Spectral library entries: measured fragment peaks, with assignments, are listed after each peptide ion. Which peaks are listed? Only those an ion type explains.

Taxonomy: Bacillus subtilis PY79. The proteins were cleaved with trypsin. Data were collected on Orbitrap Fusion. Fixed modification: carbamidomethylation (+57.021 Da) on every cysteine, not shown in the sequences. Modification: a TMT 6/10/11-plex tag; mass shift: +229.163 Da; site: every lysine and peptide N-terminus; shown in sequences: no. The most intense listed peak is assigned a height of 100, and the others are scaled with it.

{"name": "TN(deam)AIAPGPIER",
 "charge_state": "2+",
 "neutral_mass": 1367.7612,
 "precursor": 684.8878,
 "peaks": [[102.055, 3, "imm. E"], [112.087, 2, "imm. R-NH3"], [175.119, 29, "y_1"], [226.120, 3, "internal-APG"], [230.171, 52, "cleaved tag"], [252.135, 3, "internal-PGP"], [287.136, 2, "y_2-NH3"], [303.224, 6, "a_1"], [304.163, 2, "y_2"], [331.219, 10, "b_1"], [365.220, 5, "internal-PGPI"], [428.237, 3, "b_2-H2O"], [446.247, 62, "b_2"], [494.264, 4, "internal-PGPIE"], [497.274, 4, "y_4-NH3"], [514.300, 3, "y_4"], [517.284, 14, "b_3"], [554.293, 2, "y_5-NH3"], [602.374, 3, "a_4"], [630.369, 13, "b_4"], [651.349, 15, "y_6-NH3"], [668.377, 17, "y_6"], [673.412, 3, "a_5"], [701.406, 21, "b_5"], [722.386, 5, "y_7-NH3"], [739.412, 8, "y_7"], [852.498, 6, "y_8"], [855.481, 16, "b_7"], [923.535, 100, "y_9"], [1021.540, 4, "y_10-NH3"], [1038.561, 23, "y_10"]]}
Chance of being right: 99%

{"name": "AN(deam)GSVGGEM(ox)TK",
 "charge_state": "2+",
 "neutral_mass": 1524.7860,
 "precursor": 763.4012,
 "peaks": [[230.171, 80, "cleaved tag"], [273.213, 14, "a_1"], [301.208, 20, "b_1"], [376.277, 34, "y_1"], [388.240, 7, "a_2"], [416.235, 100, "b_2"], [460.299, 7, "y_2-NH3"], [473.256, 4, "b_3"], [477.324, 11, "y_2"], [532.294, 6, "a_4"], [560.289, 13, "b_4"], [560.362, 15, "y_3-CH4SO"], [631.362, 11, "a_5"], [659.357, 7, "b_5"], [689.404, 4, "y_4-CH4SO"], [716.380, 5, "b_6"], [746.428, 8, "y_5-CH4SO"], [754.398, 3, "p-H2O++"], [773.401, 6, "b_7"], [803.448, 24, "y_6-CH4SO"], [874.449, 18, "a_8"], [902.442, 13, "b_8"], [902.520, 5, "y_7-CH4SO"], [985.477, 4, "b_9-CH4SO"], [989.548, 3, "y_8-CH4SO"], [1046.570, 65, "y_9-CH4SO"], [1086.526, 3, "b_10-CH4SO"], [1110.570, 5, "y_9"], [1161.598, 17, "y_10-CH4SO"]]}
Chance of being right: 99%

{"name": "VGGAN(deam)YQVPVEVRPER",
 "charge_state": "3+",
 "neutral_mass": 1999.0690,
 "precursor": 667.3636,
 "peaks": [[101.071, 8, "imm. Q"], [112.087, 3, "imm. R-NH3"], [136.076, 40, "imm. Y"], [158.092, 4, "y_1-NH3"], [175.119, 30, "y_1"], [230.170, 39, "cleaved tag"], [301.114, 3, "internal-GGAN(deam)"], [301.244, 8, "a_1"], [326.171, 8, "internal-PVE"], [329.239, 9, "b_1"], [384.188, 4, "y_3-NH3"], [386.261, 3, "b_2"], [401.215, 12, "y_3"], [425.241, 3, "internal-VPVE"], [443.282, 6, "b_3"], [486.325, 3, "a_4"], [514.319, 15, "b_4"], [581.343, 5, "internal-PVEVR"], [629.346, 100, "b_5"], [639.362, 5, "y_5-NH3"], [656.385, 22, "y_5"], [764.415, 8, "a_6"], [768.401, 7, "y_6-NH3"], [779.405, 3, "y_13++"], [792.411, 29, "b_6"], [799.396, 3, "y_14-NH3++"], [867.470, 6, "y_7-NH3"], [892.473, 10, "a_7"], [920.469, 25, "b_7"], [963.541, 3, "y_8-H2O"], [964.523, 35, "y_8-NH3"], [981.549, 57, "y_8"], [991.541, 4, "a_8"], [1019.536, 7, "b_8"], [1063.589, 3, "y_9-NH3"], [1371.740, 18, "y_11"], [1671.847, 6, "y_15"], [2000.070, 71, "p"]]}
Chance of being right: 99%